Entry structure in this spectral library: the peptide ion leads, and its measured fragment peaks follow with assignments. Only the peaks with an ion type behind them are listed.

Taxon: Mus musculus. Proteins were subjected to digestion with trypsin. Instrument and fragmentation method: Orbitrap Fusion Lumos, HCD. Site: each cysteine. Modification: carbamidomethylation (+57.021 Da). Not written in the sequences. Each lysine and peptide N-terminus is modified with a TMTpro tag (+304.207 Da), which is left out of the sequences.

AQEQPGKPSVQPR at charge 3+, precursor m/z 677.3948
175.12 ... 10.6 (y1)
255.15 ... 18.9 (y2-17)
272.17 ... 27.8 (y2)
305.21 ... 26.9 (whole tag)
348.26 ... 10.2 (a1)
376.25 ... 37.3 (b1)
400.23 ... 12.6 (y3)
504.31 ... 31.4 (b2)
587.38 ... 10.2 (PGK internal)
633.35 ... 43.8 (b3)
635.38 ... 53.6 (y9^2)
671.72 ... 15.8 (precursor-17^3)
674.40 ... 39.4 (b7^2)
683.39 ... 100.0 (y6)
690.90 ... 15.6 (y10-17^2)
699.42 ... 13.0 (y10^2)
733.42 ... 15.5 (a4)
761.41 ... 60.6 (b4)
815.98 ... 10.2 (b10^2)
819.46 ... 9.3 (y12-17^2)
827.96 ... 16.8 (y12^2)
880.01 ... 10.1 (b11^2)
1172.71 ... 12.5 (y8)
1269.76 ... 83.8 (y9)
1526.87 ... 11.0 (y11)
Confidence in the match: near certain, 99%

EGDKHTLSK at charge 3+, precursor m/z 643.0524
305.21 ... 58.2 (whole tag)
406.26 ... 10.5 (a1)
434.26 ... 42.0 (b1)
451.32 ... 59.7 (y1)
519.81 ... 22.8 (b4^2)
538.35 ... 79.7 (y2)
578.31 ... 44.0 (a3)
588.34 ... 38.2 (b5^2)
606.30 ... 100.0 (b3)
637.05 ... 27.3 (precursor-18^3)
638.86 ... 22.3 (b6^2)
651.44 ... 53.1 (y3)
661.43 ... 61.6 (y6^2)
738.92 ... 14.1 (b8^2)
747.45 ... 32.0 (y8^2)
752.48 ... 58.8 (y4)
889.54 ... 26.7 (y5)
Confidence in the match: near certain, 99%